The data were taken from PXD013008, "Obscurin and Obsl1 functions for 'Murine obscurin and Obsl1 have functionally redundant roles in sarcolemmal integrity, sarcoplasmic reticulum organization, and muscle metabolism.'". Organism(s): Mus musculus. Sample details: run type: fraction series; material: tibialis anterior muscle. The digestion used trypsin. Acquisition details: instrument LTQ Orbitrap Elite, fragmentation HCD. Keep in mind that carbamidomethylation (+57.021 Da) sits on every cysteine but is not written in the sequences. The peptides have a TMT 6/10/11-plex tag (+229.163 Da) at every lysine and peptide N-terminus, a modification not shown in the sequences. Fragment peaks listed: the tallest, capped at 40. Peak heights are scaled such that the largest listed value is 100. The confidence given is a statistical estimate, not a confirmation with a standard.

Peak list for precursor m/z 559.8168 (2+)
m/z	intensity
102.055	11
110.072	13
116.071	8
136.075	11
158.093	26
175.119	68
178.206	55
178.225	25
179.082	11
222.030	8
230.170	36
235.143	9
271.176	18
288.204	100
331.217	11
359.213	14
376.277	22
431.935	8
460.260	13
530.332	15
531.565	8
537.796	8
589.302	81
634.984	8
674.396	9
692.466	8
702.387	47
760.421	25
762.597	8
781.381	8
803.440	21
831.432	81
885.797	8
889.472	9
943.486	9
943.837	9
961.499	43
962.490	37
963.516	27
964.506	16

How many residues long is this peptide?
Residue count: 7.

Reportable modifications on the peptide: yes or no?
None.

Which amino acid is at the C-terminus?
Arginine [R].

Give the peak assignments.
{"y1": 175.119, "y2": 288.204, "y4": 530.332, "y6": 760.421, "b1": 359.213, "b2": 460.260, "b3": 589.302, "b4": 702.387, "b5": 831.432, "y1-NH3": 158.093, "y2-NH3": 271.176, "a1": 331.217, "a4": 674.396, "a5": 803.440, "imm E": 102.055, "cleaved tag": 230.170}

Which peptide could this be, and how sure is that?
* ETELELR - 0.99

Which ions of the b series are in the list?
b1, b2, b3, b4 and b5.

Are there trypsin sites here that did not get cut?
It has none.